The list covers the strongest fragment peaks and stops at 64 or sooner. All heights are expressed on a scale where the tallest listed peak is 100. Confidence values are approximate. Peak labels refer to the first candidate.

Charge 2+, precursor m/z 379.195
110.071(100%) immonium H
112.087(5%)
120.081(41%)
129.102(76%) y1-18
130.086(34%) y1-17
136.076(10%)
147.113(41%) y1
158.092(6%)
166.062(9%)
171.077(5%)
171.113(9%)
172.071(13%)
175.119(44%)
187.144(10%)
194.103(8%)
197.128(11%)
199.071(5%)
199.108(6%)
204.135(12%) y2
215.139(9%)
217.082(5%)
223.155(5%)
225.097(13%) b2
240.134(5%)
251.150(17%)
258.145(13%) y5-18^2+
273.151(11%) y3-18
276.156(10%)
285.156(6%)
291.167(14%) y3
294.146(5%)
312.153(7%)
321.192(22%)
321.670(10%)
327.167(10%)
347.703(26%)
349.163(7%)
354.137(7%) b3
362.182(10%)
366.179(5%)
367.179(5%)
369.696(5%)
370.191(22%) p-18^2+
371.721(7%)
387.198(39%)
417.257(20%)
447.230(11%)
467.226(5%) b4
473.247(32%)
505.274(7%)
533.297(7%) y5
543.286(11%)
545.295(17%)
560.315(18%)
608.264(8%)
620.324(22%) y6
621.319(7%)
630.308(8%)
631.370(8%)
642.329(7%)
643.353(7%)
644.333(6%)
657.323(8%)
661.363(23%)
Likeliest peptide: HSEISGK [99%]
Mods: none; Monoisotopic mass: 756.3766 Da; Matched intensity: 39%; Bond coverage: 6 of 6; Precursor neutral mass: 756.375 Da; Termini: one end was not made by the enzyme

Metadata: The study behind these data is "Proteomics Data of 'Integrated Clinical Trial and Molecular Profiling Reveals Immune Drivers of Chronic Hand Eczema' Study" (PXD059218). Taxon: Homo sapiens. Recorded for this sample: material: skin. Proteins were proteolysed with trypsin. MS2 spectra: HCD, acquired on Orbitrap Exploris 480.